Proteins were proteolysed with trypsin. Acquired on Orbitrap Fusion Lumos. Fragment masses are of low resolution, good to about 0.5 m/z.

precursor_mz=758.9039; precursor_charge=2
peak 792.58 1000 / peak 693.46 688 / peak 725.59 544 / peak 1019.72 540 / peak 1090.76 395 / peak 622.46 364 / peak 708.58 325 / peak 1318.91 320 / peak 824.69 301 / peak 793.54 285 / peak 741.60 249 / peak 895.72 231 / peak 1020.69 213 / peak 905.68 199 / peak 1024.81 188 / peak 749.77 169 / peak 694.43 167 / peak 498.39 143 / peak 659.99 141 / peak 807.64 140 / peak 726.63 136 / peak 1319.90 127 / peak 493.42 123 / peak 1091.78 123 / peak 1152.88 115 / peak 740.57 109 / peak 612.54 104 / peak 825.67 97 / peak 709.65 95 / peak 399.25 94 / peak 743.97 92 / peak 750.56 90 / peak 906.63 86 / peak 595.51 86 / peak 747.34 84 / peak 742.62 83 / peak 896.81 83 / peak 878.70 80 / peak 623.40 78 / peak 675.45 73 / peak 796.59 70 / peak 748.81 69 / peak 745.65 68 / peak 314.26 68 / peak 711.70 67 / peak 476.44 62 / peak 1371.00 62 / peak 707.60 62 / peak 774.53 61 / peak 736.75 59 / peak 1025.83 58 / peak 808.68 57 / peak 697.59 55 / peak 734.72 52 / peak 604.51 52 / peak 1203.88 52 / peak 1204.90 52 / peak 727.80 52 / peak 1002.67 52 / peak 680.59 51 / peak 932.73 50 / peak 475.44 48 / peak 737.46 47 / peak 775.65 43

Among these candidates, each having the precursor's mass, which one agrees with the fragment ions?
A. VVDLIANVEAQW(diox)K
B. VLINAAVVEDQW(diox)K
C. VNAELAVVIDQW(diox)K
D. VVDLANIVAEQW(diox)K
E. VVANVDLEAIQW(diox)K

D, VVDLANIVAEQW(diox)K. b and y ions that find a matching peak: 15 for A, 6 for B, 7 for C, 20 for D and 8 for E.

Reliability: 90%
Peak identities:
314.26  b3
475.44  y3-H2O
476.44  y3-NH3
493.42  y3
498.39  b5
595.51  b6-NH3
604.51  y4-H2O
612.54  b6
622.46  y4
623.40  y4 isotope
659.99  y11++
675.45  y5-H2O
693.46  y5
694.43  y5 isotope
697.59  a7
707.60  b7-H2O
708.58  b7-NH3
709.65  b7-NH3 isotope
725.59  b7
726.63  b7 isotope
774.53  y6-H2O
792.58  y6
793.54  y6 isotope
796.59  a8
807.64  b8-NH3
808.68  b8-NH3 isotope
824.69  b8
825.67  b8 isotope
878.70  b9-NH3
895.72  b9
896.81  b9 isotope
905.68  y7
906.63  y7 isotope
1002.67  y8-NH3
1019.72  y8
1020.69  y8 isotope
1024.81  b10
1025.83  b10 isotope
1090.76  y9
1091.78  y9 isotope
1152.88  b11
1203.88  y10
1318.91  y11
1319.90  y11 isotope
1371.00  b12